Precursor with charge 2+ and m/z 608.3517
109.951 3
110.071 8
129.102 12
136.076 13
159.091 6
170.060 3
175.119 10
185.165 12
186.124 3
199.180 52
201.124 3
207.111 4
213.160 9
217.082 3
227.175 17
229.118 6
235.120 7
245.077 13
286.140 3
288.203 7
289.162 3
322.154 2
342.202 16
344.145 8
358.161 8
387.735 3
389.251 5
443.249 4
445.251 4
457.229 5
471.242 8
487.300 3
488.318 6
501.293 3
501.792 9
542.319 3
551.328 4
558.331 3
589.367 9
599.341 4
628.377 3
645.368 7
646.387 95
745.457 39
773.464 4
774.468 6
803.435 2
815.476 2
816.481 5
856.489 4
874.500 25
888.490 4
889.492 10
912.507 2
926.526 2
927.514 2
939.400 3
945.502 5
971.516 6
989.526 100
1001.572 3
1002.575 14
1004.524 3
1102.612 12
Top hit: LLDEVGTVTIR
Assignment confidence: 99%
Other candidates: none found
Modifications: none
Elemental formula: C53H94N14O18
Calculated monoisotopic mass: 1214.6871 Da
Explained intensity: 71%
Bond coverage: 10 of 10
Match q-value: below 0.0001
Peak annotations:
* 175.119 = y1
* 199.180 = a2
* 201.124 = internal TV
* 217.082 = internal DE-CO
* 227.175 = b2
* 229.118 = internal LD
* 245.077 = internal DE
* 286.140 = internal EVG
* 288.203 = y2
* 342.202 = b3
* 344.145 = internal DEV
* 358.161 = internal LDE
* 389.251 = y3
* 443.249 = a4
* 457.229 = internal LDEV
* 471.242 = b4
* 488.318 = y4
* 589.367 = y5
* 599.341 = precursor-H2O++
* 628.377 = y6-H2O
* 646.387 = y6
* 745.457 = y7
* 856.489 = y8-H2O
* 874.500 = y8
* 971.516 = y9-H2O
* 989.526 = y9
* 1102.612 = y10

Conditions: Sample source (organism): Akkermansia muciniphila ATCC BAA-835. The sample: strain: MucT (ATCC BAA-835); material: cells; medium: basal medium; treatment: vehicle control; time: 21 h. For digestion, trypsin was used. MS2 spectra: HCD, acquired on Orbitrap Exploris 480.